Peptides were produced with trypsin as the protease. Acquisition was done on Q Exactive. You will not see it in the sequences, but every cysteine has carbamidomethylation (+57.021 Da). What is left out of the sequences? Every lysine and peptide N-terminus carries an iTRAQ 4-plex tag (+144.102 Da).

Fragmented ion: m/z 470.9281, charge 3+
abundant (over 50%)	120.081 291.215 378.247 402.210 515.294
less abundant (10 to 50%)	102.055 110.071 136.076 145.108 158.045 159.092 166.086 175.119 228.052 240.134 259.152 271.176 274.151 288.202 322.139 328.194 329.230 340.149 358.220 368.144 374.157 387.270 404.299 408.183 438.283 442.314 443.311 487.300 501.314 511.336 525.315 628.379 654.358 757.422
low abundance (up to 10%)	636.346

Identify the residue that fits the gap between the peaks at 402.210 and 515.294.
The spacing of 113.084 matches leucine or isoleucine (L/I), whose residue mass is 113.084.

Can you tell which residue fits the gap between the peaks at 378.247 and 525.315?
Gap of 147.068 observed, consistent with residue mass 147.068 for phenylalanine (F).

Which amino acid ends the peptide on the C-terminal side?
Residue: lysine (K).

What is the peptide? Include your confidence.
EQILEEFSK [firm]

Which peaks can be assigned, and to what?
291.215 [y1]; 378.247 [y2]; 525.315 [y3]; 654.358 [y4]; 274.151 [b1]; 402.210 [b2]; 515.294 [b3]; 628.379 [b4]; 757.422 [b5]; 636.346 [y4-H2O]; 487.300 [a3]; 102.055 [immonium E]; 120.081 [immonium F]; 145.108 [whole tag]

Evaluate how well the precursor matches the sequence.
The calculated m/z comes out at 470.9288, for an error of -1.5 ppm.

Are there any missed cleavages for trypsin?
None were missed.

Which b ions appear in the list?
b1, b2, b3, b4 and b5.

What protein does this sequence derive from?
Heterogeneous nuclear ribonucleoprotein Q (Syncrip, Q7TMK9), residues 257 to 265.